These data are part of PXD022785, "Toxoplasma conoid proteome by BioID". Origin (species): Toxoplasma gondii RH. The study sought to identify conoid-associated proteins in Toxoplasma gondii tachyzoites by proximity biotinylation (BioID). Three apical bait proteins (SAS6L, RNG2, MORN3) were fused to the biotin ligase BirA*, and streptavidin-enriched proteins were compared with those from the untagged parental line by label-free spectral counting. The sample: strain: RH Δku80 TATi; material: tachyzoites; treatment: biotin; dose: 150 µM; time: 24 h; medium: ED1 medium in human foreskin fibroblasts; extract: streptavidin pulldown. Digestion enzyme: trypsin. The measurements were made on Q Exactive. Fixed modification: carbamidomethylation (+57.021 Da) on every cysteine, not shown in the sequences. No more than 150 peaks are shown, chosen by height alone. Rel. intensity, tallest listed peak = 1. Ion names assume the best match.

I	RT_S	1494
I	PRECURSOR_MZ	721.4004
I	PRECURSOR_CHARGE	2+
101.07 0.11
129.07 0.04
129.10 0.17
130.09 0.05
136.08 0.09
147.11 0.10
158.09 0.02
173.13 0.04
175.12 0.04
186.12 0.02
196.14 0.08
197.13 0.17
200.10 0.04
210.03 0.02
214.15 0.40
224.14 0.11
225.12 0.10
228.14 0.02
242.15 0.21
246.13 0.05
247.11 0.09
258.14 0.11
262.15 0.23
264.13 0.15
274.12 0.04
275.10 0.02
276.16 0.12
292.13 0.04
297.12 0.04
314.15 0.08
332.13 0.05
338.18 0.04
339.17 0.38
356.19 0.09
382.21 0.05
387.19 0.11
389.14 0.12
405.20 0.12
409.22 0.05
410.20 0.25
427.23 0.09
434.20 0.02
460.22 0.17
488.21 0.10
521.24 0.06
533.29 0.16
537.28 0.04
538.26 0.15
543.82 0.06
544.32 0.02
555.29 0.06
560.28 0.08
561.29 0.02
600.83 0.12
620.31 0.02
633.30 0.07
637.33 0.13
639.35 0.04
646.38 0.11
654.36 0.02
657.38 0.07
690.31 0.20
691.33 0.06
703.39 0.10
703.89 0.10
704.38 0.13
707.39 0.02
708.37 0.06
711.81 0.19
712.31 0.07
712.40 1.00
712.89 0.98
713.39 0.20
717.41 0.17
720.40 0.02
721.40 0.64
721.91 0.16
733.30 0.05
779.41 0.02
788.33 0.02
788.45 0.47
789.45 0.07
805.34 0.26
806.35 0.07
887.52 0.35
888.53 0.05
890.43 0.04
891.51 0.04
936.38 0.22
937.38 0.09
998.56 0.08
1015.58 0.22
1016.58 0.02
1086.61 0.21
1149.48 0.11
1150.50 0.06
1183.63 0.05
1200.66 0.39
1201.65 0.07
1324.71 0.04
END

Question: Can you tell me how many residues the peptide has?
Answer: 13 amino acid residues.

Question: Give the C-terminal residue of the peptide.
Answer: Lysine, K.

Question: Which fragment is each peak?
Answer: 147.11 y1, 276.16 y2, 405.20 y3, 533.29 y4, 646.38 y5, 717.41 y6, 788.45 y7, 887.52 y8, 1015.58 y9, 1086.61 y10, 543.82 y10++, 1200.66 y11, 600.83 y11++, 657.38 y12++, 242.15 b2, 356.19 b3, 427.23 b4, 555.29 b5, 654.36 b6, 129.10 y1-H2O, 130.09 y1-NH3, 258.14 y2-H2O, 387.19 y3-H2O, 998.56 y9-NH3, 1183.63 y11-NH3, 224.14 b2-H2O, 225.12 b2-NH3, 338.18 b3-H2O, 339.17 b3-NH3, 409.22 b4-H2O, 410.20 b4-NH3, 537.28 b5-H2O, 538.26 b5-NH3, 637.33 b6-NH3, 707.39 b7-H2O, 708.37 b7-NH3, 779.41 b8-NH3, 891.51 b9-H2O, 639.35 b12-H2O++, 101.07 a1, 214.15 a2, 712.40 prec-H2O++, 712.89 prec-NH3++, 721.40 prec++, 200.10 int. AQ, 228.14 int. LN, 314.15 int. NAQ, 544.32 y10++ 13C, 713.39 prec-NH3++ 13C, 721.91 prec++ 13C, 789.45 y7 13C, 888.53 y8 13C, 1016.58 y9 13C

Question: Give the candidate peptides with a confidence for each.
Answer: QLNAQVAALKEEK (0.99)

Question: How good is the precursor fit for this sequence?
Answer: The mass error is -5.1 ppm, as the calculated m/z is 721.4041.